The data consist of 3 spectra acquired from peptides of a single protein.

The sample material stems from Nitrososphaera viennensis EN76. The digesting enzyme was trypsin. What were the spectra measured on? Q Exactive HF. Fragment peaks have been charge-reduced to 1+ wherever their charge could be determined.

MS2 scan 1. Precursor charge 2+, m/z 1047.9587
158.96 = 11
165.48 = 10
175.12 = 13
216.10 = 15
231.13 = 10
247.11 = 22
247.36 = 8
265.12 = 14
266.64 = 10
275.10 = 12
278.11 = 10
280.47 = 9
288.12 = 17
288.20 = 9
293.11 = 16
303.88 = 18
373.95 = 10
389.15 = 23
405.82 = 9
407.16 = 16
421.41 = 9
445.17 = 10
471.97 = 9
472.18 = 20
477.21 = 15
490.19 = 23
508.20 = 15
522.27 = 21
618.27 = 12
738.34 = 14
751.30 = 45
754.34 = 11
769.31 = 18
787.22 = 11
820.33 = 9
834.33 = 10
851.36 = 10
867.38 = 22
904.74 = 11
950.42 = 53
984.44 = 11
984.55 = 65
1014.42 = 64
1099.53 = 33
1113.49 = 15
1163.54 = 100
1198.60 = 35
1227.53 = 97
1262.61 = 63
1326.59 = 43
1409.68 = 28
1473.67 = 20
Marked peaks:
175.12	y(1)
288.20	y(2)
522.27	y(4)
738.34	y(6)
867.38	y(7)
1014.42	y(8)
1113.49	y(9)
1227.53	y(10)
1326.59	y(11)
1473.67	y(12)
293.11	b(2)
407.16	b(3)
508.20	b(4)
769.31	b(6)
950.42	y(8)-CH4SO
1163.54	y(10)-CH4SO
1262.61	y(11)-CH4SO
1409.68	y(12)-CH4SO
275.10	b(2)-H2O
389.15	b(3)-H2O
490.19	b(4)-H2O
751.30	b(6)-H2O
851.36	b(7)-NH3
265.12	a(2)
216.10	internal NT
278.11	internal YN
477.21	internal NTNF
ID: EYNTNFVNVM[+15.9949]ETDSM[+15.9949]LR (prob. 0.99)

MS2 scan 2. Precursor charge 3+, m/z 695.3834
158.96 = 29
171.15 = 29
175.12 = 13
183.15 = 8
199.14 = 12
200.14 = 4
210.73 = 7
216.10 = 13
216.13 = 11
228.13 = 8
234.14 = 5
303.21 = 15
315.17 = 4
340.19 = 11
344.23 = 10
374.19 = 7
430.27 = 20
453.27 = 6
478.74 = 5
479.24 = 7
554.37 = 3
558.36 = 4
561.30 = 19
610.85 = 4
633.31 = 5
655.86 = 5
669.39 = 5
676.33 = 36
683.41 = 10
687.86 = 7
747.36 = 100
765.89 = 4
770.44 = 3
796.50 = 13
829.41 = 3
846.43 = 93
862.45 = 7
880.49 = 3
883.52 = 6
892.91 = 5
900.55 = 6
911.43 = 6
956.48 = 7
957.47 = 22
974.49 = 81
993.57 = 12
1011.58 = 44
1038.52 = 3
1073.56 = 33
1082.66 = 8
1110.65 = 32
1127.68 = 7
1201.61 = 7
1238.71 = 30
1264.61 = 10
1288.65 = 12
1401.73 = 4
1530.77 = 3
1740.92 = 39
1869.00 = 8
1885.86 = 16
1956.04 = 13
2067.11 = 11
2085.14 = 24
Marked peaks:
175.12	y(1)
303.21	y(2)
561.30	y(4)
676.33	y(5)
747.36	y(6)
374.19	y(6)(2+)
846.43	y(7)
974.49	y(8)
1073.56	y(9)
1201.61	y(10)
1288.65	y(11)
1401.73	y(12)
1530.77	y(13)
765.89	y(13)(2+)
1740.92	y(15)
1869.00	y(16)
1956.04	y(17)
216.13	b(2)
344.23	b(3)
554.37	b(5)
683.41	b(6)
796.50	b(7)
883.52	b(8)
1011.58	b(9)
1110.65	b(10)
1238.71	b(11)
669.39	b(12)(2+)
829.41	y(7)-NH3
956.48	y(8)-H2O
957.47	y(8)-NH3
478.74	y(8)-H2O(2+)
479.24	y(8)-NH3(2+)
862.45	y(15)-NH3(2+)
993.57	b(9)-H2O
610.85	b(11)-H2O(2+)
1082.66	a(10)
200.14	internal QV-CO
216.10	internal SQ
228.13	internal QV
315.17	internal SQV
340.19	internal PIE
453.27	internal PIEI
ID: KSKPIEISQVQVADEEKR (prob. 0.99)

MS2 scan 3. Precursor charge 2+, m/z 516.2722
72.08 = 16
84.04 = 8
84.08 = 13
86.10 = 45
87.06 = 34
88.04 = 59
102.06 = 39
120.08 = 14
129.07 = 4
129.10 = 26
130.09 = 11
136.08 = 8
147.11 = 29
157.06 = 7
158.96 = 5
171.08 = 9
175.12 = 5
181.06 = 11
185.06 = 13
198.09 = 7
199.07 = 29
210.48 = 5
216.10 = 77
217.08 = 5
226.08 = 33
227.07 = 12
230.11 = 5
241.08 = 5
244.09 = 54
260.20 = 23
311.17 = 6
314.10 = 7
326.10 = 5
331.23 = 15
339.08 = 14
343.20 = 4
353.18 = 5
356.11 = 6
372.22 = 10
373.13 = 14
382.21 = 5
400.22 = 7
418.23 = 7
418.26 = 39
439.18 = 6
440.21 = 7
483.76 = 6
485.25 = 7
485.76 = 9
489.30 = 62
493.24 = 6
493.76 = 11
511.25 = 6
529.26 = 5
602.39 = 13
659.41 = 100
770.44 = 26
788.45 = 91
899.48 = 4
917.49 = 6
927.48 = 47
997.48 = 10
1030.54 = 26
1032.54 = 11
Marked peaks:
147.11	y(1)
260.20	y(2)
331.23	y(3)
418.26	y(4)
489.30	y(5)
602.39	y(6)
659.41	y(7)
788.45	y(8)
917.49	y(9)
244.09	b(2)
373.13	b(3)
129.10	y(1)-H2O
130.09	y(1)-NH3
770.44	y(8)-H2O
899.48	y(9)-H2O
226.08	b(2)-H2O
227.07	b(2)-NH3
356.11	b(3)-NH3
87.06	a(1)
216.10	a(2)
230.11	internal ASA
343.20	internal LASA
84.04	imm(E-H2O)
84.08	imm(K-NH3)
86.10	imm(L/I)
102.06	imm(E)
ID: NEEGLASALK (prob. 0.99)

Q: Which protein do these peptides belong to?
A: succinate dehydrogenase (sdhA, A0A060HMQ1).

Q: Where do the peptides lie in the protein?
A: KSKPIEISQVQVADEEKR (411-428), NEEGLASALK (462-471), EYNTNFVNVMETDSMLR (490-506).

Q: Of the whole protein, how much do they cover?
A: 8%, that is 45 of 570 residues.